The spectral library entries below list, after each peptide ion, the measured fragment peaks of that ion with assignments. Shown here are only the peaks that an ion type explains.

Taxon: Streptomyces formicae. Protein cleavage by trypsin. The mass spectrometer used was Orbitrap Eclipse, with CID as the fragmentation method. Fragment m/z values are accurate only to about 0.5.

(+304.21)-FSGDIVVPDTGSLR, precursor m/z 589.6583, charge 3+
373.14(294) "y7++"
412.68(94) "b5++"
422.71(179) "y8++"
432.31(33) "y4"
462.25(687) "b6++"
511.79(999) "b7++"
516.24(127) "y5-NH3"
578.30(44) "b3-H2O"
614.84(30) "y12++"
711.34(59) "b4"
745.38(956) "y7"
824.39(162) "b5"
825.41(79) "b5 iso1"
844.45(170) "y8"
845.45(108) "y8 iso1"
923.51(196) "b6"
924.45(126) "b6 iso1"
943.49(38) "y9"
1022.55(128) "b7"
Estimated probability: 0.99

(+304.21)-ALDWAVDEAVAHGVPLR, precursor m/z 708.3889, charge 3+
385.25(605) "y3"
460.28(181) "y9++"
484.31(183) "y4"
541.35(849) "y5"
542.39(249) "y5 iso1"
586.37(839) "b3-H2O"
602.78(348) "b8++"
604.30(278) "b3"
638.32(292) "b9++"
678.41(850) "y6"
749.48(827) "y7"
750.48(305) "y7 iso1"
760.90(236) "y14++"
790.44(229) "b4"
791.86(544) "b12++"
820.37(220) "b13++"
848.56(445) "y8"
861.43(779) "b5"
862.48(178) "b5 iso1"
869.94(999) "b14++"
919.50(262) "y9"
960.55(435) "b6"
975.06(283) "b16++"
1075.58(246) "b7"
1163.57(315) "y11"
1445.67(175) "b11"
Estimated probability: 0.99

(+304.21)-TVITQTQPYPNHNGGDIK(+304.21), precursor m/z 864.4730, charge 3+
451.26(209) "y1"
505.33(180) "b2"
522.87(260) "y7++"
564.37(481) "y2"
618.38(403) "b3"
628.30(751) "y9++"
719.47(149) "b4"
736.42(102) "y4"
758.36(999) "y11++"
793.45(308) "y5"
829.50(178) "b5-H2O"
842.91(228) "b12++"
847.58(189) "b5"
899.96(245) "b13++"
907.54(348) "y6"
948.53(174) "b6"
987.40(123) "y15++"
1014.49(483) "b16++"
1044.01(95) "y16++"
1044.59(187) "y7"
1058.60(262) "b7-H2O"
1071.05(171) "b17++"
1076.64(969) "b7"
1077.58(270) "b7 iso1"
1093.56(87) "y17++"
1238.62(144) "y9-NH3"
1255.65(487) "y9"
1256.62(145) "y9 iso1"
1336.73(705) "b9"
1337.77(281) "b9 iso1"
1515.76(232) "y11"
1516.73(87) "y11 iso1"
Estimated probability: 0.99

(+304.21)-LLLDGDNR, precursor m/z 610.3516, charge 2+
272.13(75) "y2-NH3"
289.14(486) "y2"
418.30(88) "b1"
461.23(367) "y4"
601.24(317) "parent-H2O++"
644.33(66) "b3"
759.38(999) "b4"
760.46(78) "b4 iso1"
816.37(855) "b5"
931.48(791) "b6"
Estimated probability: 0.95